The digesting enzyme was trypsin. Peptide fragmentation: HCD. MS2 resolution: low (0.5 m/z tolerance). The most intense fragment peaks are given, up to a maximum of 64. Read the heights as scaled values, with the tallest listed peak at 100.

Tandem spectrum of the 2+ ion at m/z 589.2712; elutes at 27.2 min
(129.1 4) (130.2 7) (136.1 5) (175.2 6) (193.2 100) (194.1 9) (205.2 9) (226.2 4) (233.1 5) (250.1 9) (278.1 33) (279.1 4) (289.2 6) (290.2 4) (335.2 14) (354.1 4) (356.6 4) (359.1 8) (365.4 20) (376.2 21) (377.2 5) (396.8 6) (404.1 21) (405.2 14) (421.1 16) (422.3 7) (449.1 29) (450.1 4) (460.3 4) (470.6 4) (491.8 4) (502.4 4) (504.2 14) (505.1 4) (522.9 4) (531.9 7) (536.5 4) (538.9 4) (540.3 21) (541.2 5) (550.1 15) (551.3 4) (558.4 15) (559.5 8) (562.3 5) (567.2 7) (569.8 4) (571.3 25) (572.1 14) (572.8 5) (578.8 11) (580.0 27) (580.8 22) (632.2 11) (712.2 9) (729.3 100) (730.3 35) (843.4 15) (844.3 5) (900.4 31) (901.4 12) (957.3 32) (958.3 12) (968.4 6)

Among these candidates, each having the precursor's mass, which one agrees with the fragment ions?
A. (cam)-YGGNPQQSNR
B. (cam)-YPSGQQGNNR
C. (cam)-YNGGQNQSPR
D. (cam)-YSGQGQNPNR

The answer is (cam)-YGGNPQQSNR, option A. How many b and y ions match? 14 for A, 6 for B, 9 for C and 5 for D.

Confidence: high
Annotated peaks: 175.2 y1 | 289.2 y2 | 376.2 y3 | 504.2 y4 | 632.2 y5 | 729.3 y6 | 365.4 y6(2+) | 843.4 y7 | 900.4 y8 | 957.3 y9 | 278.1 b2 | 335.2 b3 | 449.1 b4 | 359.1 y3-NH3 | 712.2 y6-NH3 | 193.2 a1 | 250.1 a2 | 421.1 a4 | 136.1 imm. Y | 377.2 y3+i | 450.1 b4+i | 505.1 y4+i | 730.3 y6+i | 844.3 y7+i | 901.4 y8+i | 958.3 y9+i